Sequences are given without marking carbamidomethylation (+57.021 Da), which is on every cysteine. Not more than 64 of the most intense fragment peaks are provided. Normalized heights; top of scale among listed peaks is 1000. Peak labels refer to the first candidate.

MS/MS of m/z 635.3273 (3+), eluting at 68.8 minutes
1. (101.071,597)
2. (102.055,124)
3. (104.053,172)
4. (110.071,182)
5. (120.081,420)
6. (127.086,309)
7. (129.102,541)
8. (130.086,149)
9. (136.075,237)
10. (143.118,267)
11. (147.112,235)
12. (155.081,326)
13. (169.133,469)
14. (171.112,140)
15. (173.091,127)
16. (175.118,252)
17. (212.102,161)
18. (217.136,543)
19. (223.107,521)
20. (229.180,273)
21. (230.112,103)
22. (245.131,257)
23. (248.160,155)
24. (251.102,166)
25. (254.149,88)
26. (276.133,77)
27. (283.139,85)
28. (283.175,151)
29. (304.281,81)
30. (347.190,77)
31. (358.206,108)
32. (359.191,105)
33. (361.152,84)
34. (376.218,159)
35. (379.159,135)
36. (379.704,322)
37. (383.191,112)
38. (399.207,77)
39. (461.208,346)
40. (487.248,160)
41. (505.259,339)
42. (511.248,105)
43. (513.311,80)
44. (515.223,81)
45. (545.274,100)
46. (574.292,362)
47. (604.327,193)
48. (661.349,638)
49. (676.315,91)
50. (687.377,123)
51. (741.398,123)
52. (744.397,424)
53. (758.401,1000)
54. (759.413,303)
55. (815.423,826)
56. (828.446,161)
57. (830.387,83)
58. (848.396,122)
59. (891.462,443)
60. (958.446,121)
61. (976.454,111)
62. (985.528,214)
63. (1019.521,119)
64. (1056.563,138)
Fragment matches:
147.112,y1+
248.160,y2+
376.218,y3+
505.259,y4+
604.327,y5+
661.349,y6+
758.401,y7+
379.704,y7++
815.423,y8+
985.528,y10+
1056.563,y11+
245.131,b2+
545.274,b5+
676.315,b6+
848.396,b8+
976.454,b10+
129.102,y1-H2O+
130.086,y1-NH3+
358.206,y3-H2O+
359.191,y3-NH3+
487.248,y4-H2O+
399.207,b4-H2O+
830.387,b8-H2O+
958.446,b10-H2O+
217.136,a2+
127.086,internal-GP-CO
143.118,internal-GL-CO
155.081,internal-GP
171.112,internal-GL
173.091,internal-AT
212.102,internal-GPG
230.112,internal-TQ
254.149,internal-PGV
361.152,internal-TQM
383.191,internal-PGVE
511.248,internal-PGVEQ
101.071,imm Q
102.055,imm E
104.053,imm M
Ranking: {"LMATQMTAAGLGPGVEQTK": "99%"}
Modified residues: none; Formula: C80H138N22O27S2; Mass error: +3.0 ppm; Explained intensity: 63%; Protein match: Symplekin (SYMPK, Q92797); Neutral mass: 1902.960 Da; Order not fixed by the main ion series: L1-M2, A3-Q5, T7-A8

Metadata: Sample from Homo sapiens. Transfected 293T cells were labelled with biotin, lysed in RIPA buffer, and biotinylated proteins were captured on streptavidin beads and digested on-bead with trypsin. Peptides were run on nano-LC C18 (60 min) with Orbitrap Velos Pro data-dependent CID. Peptides were produced with trypsin as the protease. These are HCD spectra acquired on LTQ Orbitrap Velos.